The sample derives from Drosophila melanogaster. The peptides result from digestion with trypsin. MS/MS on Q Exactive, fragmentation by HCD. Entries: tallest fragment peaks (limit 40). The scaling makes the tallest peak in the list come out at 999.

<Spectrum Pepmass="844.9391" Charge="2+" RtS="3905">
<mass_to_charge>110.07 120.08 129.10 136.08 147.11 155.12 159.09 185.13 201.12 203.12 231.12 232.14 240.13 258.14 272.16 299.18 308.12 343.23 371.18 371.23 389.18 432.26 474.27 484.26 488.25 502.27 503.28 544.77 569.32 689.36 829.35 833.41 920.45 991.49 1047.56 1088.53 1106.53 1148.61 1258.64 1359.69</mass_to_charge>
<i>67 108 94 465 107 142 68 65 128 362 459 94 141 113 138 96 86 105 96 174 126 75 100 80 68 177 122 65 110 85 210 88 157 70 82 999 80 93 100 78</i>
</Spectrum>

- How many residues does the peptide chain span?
  The peptide has 16 residues.

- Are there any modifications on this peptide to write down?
  The answer is no.

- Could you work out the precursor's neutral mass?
  It is 1687.864 Da, since (m/z − 1.00728) × 2 gives that value.

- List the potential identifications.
  VMVTGLPASGSWQDLK (firm, 99%)

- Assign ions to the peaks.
  y1 at 147.11; y4 at 503.28; y5 at 689.36; y7 at 833.41; y8 at 920.45; y9 at 991.49; y10 at 1088.53; y10++ at 544.77; y12 at 1258.64; y13 at 1359.69; b2 at 231.12; b5 at 488.25; y1-H2O at 129.10; a2 at 203.12; internal VT at 201.12; internal VTG-H2O at 240.13; internal VTG at 258.14; internal TGL at 272.16; internal VTGL at 371.23; internal MVTG at 389.18; immonium W at 159.09

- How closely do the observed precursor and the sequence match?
  From the calculated m/z, 844.9374, an error of +2.0 ppm follows.

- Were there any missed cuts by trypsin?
  Missed sites: 0.

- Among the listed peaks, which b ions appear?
  b2 and b5.